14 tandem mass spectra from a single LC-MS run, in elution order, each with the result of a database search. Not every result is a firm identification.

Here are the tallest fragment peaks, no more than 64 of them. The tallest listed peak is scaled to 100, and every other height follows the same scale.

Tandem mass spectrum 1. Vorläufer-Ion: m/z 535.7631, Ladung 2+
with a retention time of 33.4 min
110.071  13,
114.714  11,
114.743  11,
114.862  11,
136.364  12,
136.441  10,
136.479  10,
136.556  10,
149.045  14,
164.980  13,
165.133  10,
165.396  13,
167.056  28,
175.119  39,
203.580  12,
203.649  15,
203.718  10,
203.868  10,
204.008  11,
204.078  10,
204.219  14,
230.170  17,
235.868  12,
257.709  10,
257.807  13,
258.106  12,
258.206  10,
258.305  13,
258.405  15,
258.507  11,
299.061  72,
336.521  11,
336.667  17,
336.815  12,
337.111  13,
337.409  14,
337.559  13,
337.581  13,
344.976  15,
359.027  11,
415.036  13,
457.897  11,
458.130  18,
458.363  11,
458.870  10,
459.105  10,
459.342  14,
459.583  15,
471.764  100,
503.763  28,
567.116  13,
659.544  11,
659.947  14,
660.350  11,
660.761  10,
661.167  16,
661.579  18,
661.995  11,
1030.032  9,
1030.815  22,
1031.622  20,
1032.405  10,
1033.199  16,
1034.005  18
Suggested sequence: unidentified
Observed mass: 1069.512 Da

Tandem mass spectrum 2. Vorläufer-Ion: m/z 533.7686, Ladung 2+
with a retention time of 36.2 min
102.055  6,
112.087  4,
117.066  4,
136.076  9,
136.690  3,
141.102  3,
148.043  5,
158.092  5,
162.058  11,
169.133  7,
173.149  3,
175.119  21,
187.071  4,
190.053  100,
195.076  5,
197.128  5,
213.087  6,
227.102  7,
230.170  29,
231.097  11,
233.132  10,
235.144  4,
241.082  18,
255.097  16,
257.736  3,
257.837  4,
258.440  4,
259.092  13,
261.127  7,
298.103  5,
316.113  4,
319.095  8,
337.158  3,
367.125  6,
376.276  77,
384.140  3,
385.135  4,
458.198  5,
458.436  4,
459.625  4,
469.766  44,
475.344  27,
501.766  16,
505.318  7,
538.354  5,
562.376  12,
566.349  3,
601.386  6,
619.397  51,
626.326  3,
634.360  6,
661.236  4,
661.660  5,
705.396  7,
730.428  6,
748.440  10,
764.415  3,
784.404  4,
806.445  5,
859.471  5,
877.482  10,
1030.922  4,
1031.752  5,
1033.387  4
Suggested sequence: (+42.01)-M(+15.99)ATAEEK(+229.16)
How sure: high
Protein's organism: Mus musculus
Observed mass: 1065.523 Da
Assigned peaks:
* 102.055 = imm(E)
* 162.058 = a1
* 190.053 = b1
* 230.170 = whole tag
* 376.276 = y1
* 501.766 = prec-CH4SO^2+
* 505.318 = y2
* 634.360 = y3
* 705.396 = y4
* 806.445 = y5
* 859.471 = y6-H2O
* 877.482 = y6

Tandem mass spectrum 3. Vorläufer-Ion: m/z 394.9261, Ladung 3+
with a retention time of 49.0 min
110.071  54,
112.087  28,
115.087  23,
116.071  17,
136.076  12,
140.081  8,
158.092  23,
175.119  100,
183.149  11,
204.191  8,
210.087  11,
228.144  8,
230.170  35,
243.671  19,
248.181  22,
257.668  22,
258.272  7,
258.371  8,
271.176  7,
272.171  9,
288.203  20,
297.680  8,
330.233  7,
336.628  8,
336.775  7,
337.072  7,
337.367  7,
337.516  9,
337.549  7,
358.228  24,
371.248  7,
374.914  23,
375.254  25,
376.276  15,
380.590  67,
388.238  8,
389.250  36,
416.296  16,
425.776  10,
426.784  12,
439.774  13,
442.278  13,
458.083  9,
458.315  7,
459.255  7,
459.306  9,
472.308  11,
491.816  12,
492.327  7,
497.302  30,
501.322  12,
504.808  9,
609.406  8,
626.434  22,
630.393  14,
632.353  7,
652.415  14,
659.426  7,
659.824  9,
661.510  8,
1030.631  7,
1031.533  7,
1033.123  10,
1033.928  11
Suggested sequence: no confident match
Observed mass: 1181.756 Da

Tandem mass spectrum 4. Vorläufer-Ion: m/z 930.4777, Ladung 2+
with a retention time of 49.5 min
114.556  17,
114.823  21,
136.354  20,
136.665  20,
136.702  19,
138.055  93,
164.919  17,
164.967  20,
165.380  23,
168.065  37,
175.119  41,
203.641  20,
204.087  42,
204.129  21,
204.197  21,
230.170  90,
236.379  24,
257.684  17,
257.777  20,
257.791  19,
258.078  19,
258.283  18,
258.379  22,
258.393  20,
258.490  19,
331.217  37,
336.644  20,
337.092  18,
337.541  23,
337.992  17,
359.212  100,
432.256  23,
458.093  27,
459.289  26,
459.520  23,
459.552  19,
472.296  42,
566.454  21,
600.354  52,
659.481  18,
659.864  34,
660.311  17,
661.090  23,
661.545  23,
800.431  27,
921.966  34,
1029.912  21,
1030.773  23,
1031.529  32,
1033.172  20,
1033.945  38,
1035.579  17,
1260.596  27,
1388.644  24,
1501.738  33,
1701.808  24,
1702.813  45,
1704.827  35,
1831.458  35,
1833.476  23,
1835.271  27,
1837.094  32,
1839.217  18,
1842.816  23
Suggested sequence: unknown
Observed mass: 1858.941 Da

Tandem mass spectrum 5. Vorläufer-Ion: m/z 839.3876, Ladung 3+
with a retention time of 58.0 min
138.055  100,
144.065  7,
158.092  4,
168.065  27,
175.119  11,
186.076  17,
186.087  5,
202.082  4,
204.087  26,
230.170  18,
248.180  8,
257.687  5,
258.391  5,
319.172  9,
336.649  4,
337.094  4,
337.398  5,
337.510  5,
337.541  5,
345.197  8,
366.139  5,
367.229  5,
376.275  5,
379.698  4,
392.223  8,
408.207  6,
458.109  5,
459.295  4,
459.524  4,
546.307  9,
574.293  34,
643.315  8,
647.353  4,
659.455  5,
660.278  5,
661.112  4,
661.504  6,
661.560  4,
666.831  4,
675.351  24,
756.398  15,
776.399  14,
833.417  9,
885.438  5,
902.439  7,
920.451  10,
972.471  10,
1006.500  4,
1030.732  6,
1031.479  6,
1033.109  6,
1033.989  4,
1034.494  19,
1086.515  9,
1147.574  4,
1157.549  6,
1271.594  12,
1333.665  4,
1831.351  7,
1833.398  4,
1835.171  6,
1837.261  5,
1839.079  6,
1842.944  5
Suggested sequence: unknown
Observed mass: 2515.141 Da

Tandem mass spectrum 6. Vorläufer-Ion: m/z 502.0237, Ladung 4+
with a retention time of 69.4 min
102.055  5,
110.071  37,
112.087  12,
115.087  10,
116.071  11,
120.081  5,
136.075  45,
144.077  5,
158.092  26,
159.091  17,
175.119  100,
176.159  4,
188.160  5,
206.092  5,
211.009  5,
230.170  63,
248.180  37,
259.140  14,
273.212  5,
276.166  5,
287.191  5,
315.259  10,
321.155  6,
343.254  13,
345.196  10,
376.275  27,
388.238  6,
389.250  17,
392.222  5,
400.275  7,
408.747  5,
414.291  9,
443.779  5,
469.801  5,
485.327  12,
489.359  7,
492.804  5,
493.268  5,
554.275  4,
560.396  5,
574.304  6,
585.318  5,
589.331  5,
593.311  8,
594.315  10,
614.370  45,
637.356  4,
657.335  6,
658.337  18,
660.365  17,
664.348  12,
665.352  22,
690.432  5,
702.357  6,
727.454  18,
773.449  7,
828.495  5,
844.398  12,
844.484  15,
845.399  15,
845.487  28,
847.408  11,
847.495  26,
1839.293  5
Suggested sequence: unknown
Observed mass: 2004.066 Da

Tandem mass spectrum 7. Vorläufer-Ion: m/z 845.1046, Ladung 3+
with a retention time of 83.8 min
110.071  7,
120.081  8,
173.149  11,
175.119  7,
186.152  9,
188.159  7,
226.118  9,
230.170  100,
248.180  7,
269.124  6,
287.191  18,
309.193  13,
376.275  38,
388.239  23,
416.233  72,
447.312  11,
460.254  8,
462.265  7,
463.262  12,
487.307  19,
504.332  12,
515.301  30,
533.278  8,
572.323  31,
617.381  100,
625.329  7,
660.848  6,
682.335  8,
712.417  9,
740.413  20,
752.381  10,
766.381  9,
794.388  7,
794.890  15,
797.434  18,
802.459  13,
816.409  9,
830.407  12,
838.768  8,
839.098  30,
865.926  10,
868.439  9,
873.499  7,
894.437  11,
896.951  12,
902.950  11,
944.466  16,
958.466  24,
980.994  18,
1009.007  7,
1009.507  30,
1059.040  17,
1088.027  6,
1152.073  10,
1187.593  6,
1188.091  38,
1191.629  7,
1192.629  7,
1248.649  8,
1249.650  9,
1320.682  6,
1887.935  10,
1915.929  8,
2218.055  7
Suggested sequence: no peptide assigned
Observed mass: 2532.292 Da

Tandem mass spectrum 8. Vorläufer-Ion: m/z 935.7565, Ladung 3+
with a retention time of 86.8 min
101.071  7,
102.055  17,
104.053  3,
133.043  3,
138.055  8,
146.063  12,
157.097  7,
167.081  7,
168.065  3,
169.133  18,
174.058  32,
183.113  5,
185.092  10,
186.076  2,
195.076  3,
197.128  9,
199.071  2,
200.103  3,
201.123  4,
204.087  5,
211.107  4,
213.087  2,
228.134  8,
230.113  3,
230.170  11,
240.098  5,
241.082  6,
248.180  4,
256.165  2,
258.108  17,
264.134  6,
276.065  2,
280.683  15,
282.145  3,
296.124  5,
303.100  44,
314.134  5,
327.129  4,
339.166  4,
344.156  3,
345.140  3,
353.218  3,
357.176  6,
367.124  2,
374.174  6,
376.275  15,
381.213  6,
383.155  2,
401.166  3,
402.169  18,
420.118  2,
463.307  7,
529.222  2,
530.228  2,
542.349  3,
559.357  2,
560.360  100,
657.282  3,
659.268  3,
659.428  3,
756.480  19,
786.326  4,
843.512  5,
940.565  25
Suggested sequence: unknown
Observed mass: 2804.248 Da

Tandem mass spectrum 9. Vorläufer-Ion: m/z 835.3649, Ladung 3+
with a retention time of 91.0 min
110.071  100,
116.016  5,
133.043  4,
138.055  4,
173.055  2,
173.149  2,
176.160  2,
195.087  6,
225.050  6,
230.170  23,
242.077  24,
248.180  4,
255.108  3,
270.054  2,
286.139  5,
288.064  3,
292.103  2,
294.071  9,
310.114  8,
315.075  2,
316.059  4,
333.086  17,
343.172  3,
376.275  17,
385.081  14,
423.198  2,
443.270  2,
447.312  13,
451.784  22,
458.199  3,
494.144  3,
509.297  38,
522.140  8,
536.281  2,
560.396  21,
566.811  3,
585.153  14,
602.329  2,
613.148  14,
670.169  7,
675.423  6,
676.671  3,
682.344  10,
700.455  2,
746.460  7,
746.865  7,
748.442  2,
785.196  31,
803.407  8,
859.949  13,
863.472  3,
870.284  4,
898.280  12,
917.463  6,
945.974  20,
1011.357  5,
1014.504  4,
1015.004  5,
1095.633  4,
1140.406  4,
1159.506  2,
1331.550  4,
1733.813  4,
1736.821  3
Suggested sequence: unknown
Observed mass: 2503.073 Da

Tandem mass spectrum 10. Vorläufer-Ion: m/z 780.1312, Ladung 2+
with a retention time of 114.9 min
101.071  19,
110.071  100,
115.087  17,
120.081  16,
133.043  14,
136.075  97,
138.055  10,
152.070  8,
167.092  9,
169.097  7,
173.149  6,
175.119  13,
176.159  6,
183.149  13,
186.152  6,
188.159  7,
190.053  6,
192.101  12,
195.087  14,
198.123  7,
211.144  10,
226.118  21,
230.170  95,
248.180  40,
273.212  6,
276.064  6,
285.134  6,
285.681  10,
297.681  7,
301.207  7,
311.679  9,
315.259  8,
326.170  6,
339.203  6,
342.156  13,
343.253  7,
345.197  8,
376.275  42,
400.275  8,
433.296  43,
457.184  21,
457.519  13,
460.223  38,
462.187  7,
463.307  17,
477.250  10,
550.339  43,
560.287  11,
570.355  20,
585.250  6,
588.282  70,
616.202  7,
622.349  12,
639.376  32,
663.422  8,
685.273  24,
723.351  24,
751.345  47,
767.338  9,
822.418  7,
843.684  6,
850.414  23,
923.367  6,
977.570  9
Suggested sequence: no confident match
Observed mass: 1558.248 Da

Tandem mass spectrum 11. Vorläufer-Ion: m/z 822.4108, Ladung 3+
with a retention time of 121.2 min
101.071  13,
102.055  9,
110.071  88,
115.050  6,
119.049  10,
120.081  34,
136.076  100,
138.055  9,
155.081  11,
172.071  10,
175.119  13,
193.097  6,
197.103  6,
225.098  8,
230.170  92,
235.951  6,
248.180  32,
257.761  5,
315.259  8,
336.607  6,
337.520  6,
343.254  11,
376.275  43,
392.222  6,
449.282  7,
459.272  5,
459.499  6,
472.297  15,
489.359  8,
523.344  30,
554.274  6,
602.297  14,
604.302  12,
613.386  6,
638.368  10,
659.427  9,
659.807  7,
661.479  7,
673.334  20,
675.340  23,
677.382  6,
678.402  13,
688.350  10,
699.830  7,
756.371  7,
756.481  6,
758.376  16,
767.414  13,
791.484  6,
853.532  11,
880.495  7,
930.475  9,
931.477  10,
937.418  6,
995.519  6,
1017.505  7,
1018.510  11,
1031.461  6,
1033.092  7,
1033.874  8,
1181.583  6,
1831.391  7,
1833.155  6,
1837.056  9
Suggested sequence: unassigned
Observed mass: 2464.211 Da

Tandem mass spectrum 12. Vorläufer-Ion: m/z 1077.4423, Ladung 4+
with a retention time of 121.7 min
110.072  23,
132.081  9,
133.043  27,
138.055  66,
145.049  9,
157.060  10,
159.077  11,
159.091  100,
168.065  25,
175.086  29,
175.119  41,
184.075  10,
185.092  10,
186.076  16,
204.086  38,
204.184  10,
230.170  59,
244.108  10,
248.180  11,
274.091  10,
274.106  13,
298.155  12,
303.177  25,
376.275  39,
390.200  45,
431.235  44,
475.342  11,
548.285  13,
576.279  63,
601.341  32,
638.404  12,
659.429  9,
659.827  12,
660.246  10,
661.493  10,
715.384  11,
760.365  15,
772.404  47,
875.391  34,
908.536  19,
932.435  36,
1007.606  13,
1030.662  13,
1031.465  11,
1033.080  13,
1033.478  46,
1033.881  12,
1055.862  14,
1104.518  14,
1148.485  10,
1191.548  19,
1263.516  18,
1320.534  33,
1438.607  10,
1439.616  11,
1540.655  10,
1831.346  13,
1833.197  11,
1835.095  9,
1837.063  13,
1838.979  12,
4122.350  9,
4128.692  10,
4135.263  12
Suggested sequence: unidentified
Observed mass: 4305.740 Da

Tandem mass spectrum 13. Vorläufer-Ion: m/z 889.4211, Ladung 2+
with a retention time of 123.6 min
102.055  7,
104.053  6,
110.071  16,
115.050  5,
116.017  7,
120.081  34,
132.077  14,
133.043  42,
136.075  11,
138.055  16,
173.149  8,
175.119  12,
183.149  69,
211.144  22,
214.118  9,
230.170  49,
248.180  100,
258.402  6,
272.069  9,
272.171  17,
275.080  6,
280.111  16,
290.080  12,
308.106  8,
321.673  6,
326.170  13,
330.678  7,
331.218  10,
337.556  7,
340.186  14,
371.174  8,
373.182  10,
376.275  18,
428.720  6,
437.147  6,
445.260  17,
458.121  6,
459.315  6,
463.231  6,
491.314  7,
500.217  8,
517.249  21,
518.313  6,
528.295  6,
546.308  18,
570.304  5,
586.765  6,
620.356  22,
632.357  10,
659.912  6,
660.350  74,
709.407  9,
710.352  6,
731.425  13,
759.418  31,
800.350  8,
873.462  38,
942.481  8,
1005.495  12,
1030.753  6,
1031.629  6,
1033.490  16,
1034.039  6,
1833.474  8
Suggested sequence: no confident match
Observed mass: 1776.828 Da

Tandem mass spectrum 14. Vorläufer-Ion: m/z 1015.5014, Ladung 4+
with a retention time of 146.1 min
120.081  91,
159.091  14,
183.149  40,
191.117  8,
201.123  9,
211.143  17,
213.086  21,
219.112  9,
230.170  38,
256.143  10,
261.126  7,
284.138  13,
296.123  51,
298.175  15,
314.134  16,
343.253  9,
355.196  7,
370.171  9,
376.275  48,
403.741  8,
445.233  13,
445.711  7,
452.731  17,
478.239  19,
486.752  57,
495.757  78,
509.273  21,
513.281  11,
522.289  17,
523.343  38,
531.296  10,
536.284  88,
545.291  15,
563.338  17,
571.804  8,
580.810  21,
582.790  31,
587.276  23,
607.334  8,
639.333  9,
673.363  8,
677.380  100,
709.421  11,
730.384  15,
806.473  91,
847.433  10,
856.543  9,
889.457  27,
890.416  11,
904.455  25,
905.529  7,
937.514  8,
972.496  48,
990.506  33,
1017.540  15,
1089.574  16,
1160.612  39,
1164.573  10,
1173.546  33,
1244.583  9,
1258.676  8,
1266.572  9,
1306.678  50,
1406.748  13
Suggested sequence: unknown
Observed mass: 4057.976 Da

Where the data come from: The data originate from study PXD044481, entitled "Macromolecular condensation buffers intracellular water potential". Sample: Mus musculus. Primary mouse lung fibroblasts were adapted for two weeks to different temperatures and medium osmolarities to study proteome and phosphoproteome adaptation to changes in water potential. Ten samples (five conditions in duplicate) were TMT-labelled, pooled and fractionated. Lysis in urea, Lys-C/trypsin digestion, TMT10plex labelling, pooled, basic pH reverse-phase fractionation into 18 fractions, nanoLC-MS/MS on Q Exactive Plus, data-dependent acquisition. Conditions of this sample: material: primary lung fibroblasts; tmt channels: control, hypoosmotic, hyperosmotic, low temperature, high temperature (duplicates) mixed in one run. Digestion was done with trypsin. Fragmentation was carried out by HCD.